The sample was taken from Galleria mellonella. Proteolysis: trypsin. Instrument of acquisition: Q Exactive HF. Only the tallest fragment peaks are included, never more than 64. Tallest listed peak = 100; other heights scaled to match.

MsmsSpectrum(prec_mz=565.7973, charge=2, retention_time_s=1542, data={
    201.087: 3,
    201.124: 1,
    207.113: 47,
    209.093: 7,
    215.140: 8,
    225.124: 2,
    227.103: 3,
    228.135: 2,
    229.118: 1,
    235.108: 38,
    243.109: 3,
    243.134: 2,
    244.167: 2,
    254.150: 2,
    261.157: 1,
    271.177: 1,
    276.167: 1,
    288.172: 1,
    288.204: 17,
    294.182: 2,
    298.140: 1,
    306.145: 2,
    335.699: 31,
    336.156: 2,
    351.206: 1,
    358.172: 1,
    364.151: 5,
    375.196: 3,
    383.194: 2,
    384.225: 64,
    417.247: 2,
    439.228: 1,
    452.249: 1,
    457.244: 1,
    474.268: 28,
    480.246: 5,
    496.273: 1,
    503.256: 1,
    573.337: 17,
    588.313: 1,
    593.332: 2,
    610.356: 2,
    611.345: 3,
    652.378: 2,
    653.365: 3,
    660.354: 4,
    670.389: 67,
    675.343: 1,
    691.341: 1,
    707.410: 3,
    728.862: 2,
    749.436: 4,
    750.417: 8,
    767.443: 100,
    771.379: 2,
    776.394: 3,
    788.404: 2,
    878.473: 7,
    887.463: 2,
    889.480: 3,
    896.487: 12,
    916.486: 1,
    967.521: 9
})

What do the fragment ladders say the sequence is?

The precursor appears at m/z 565.7973 with charge 2+; its neutral mass is 1129.580 Da.

Stepping through the y ions from the C-terminus, beginning from water plus a proton (19.018):
y2 288.204: +269.186 = a gap, perhaps L/I + R
y3 417.247: +129.043 = E
y4 474.268: +57.021 = G
y5 573.337: +99.069 = V
y6 670.389: +97.052 = P
y7 767.443: +97.054 = P
y8 896.487: +129.044 = E
y9 967.521: +71.034 = A
Subtracting the last y ion from MH+: 163.07 = Y

The b ladder begins at 1.007 (a proton) and is read from the N-terminus:
b2 235.108: +234.101 = a gap, perhaps A + Y, or F + S, or H + P
b3 364.151: +129.043 = E

From these steps alone: YAEPPVGE(269.186 Da).

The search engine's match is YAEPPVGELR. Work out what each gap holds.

LR weighs 269.185, for the gap of 269.186.
Calculated mass 1129.577 Da; observed 1129.580 Da.

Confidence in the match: 99%
Peak annotations: 201.087 = AE internal; 207.113 = a2; 209.093 = EP-H2O internal; 215.140 = EL-CO internal; 225.124 = EL-H2O internal; 227.103 = EP internal; 235.108 = b2; 243.134 = EL internal; 254.150 = PVG internal; 271.177 = y2-NH3; 288.204 = y2; 294.182 = PPV internal; 298.140 = AEP internal; 335.699 = y6^2; 336.156 = a3; 351.206 = PPVG internal; 364.151 = b3; 383.194 = PVGE internal; 384.225 = y7^2; 417.247 = y3; 457.244 = y4-NH3; 474.268 = y4; 480.246 = PPVGE internal; 573.337 = y5; 593.332 = PPVGEL internal; 652.378 = y6-H2O; 653.365 = y6-NH3; 670.389 = y6; 749.436 = y7-H2O; 750.417 = y7-NH3; 767.443 = y7; 878.473 = y8-H2O; 896.487 = y8; 967.521 = y9